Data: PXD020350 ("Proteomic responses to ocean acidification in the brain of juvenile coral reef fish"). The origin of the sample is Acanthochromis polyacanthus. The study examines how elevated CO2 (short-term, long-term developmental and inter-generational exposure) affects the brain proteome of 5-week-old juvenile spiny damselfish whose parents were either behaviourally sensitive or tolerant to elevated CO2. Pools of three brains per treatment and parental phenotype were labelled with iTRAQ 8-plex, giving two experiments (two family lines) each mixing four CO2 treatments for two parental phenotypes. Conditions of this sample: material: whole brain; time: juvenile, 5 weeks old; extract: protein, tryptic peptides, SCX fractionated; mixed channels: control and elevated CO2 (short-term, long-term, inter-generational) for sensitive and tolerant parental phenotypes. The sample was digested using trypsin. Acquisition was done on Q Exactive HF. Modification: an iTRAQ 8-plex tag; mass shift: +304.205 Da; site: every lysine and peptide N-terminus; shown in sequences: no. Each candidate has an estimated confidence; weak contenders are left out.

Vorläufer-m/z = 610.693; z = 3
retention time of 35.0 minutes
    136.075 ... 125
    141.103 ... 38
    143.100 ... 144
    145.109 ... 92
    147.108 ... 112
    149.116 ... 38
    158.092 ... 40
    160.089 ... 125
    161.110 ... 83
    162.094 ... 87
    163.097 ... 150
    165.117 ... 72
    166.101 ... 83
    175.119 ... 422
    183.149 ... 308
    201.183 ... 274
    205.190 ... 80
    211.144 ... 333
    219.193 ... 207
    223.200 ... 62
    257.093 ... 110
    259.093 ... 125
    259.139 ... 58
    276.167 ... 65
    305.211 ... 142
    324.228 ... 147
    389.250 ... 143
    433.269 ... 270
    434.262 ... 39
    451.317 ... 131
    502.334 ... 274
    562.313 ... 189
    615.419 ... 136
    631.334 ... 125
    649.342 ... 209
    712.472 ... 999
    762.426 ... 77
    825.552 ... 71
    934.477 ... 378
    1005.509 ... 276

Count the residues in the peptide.
Length: 14 residues.

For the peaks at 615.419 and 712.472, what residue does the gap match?
The gap equals 97.053 and corresponds to proline (P), which has a residue mass of 97.053.

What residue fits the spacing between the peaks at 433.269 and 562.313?
The separation is 129.044, consistent with glutamate (E) at residue mass 129.043.

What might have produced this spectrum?
QESLGDALPLIITR, 0.99

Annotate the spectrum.
712.472 y6+, 175.119 y1+, 934.477 b6+, 211.144 int(LP), 183.149 int(LP-CO), 1005.509 b7+, 502.334 y4+, 433.269 b1+, 649.342 b3+, 562.313 b2+, 324.228 int(LPL), 389.250 y3+, 305.211 intact tag, 615.419 y5+, 631.334 b3-H2O+, 762.426 b4+, 825.552 y7+, 276.167 y2+, 259.139 y2-NH3+, 158.092 y1-NH3+

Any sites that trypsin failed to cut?
No.

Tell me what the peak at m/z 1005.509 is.
The ion observed at m/z 1005.509 is b7+. It represents the first 7 residues (QESLGDA), charge 1+.